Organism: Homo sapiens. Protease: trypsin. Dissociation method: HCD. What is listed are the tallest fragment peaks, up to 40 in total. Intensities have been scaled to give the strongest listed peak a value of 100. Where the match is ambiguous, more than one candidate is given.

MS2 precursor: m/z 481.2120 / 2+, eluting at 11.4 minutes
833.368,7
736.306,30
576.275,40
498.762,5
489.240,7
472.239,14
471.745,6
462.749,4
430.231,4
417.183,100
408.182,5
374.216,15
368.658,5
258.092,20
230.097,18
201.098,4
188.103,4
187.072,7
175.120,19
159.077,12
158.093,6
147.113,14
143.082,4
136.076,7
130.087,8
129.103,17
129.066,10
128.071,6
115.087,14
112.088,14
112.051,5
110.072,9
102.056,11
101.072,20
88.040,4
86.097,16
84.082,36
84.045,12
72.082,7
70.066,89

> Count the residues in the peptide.
10 residues long.

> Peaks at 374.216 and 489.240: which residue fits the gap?
The separation is 115.024, consistent with aspartate (D) at residue mass 115.027.

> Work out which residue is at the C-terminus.
Arginine, i.e. R.

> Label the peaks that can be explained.
| m/z | ion |
|---|---|
| 70.066 | P immonium |
| 88.040 | D immonium |
| 101.072 | a2 |
| 112.088 | R-NH3 immonium |
| 115.087 | AA-CO internal |
| 129.066 | b2 |
| 143.082 | AA internal |
| 158.093 | y1-NH3 |
| 159.077 | DA-CO internal |
| 175.120 | y1 |
| 187.072 | DA internal |
| 230.097 | PC(cam)-CO internal |
| 258.092 | PC(cam) internal |
| 368.658 | y7^2 |
| 374.216 | y4 |
| 408.182 | y8-H2O^2 |
| 417.183 | y8^2 |
| 489.240 | y5 |
| 576.275 | y6 |
| 736.306 | y7 |

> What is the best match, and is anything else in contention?
GAPC(cam)SDAAGR
Probability correct: 0.99

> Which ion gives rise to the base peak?
m/z 417.183 = y8^2; the last 8 residues (PCSDAAGR), charge 2+.

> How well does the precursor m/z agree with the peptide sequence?
The m/z calculates to 481.2114, so the error is +1.2 ppm.

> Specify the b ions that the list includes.
b2.

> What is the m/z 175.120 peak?
Assignment for m/z 175.120: y1, i.e. the last residue (R), charge 1+.